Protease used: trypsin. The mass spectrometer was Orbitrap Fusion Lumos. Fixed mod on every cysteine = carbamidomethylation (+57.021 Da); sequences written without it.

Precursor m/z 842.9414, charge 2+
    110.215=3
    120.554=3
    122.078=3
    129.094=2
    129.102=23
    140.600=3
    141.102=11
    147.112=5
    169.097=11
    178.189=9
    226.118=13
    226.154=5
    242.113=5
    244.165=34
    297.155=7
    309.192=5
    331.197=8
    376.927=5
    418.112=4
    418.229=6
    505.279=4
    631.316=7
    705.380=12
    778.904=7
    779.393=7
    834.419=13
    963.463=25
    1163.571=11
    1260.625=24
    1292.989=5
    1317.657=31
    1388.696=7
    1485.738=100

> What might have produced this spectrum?
1. KAPAGPSLEETSVSSPK (0.99)

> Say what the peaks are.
{"y_1": 147.11, "y_2": 244.17, "y_3": 331.20, "y_4": 418.23, "y_7": 705.38, "y_8": 834.42, "y_9": 963.46, "y_11": 1163.57, "y_12": 1260.63, "y_13": 1317.66, "y_14": 1388.70, "y_15": 1485.74, "y_1-H2O": 129.10, "y_2-H2O": 226.15, "b_6-NH3": 505.28, "internal AP-CO": 141.10, "internal AP": 169.10, "internal PAG": 226.12, "internal GPS": 242.11, "internal APAG": 297.16}

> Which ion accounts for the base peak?
Ion y_15 is the peak at m/z 1485.738: the last 15 residues (PAGPSLEETSVSSPK), charge 1+.

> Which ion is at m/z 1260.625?
m/z 1260.625 = y_12; the last 12 residues (PSLEETSVSSPK), charge 1+.

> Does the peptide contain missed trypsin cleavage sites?
Cleavage did not occur after K1; the total is 1.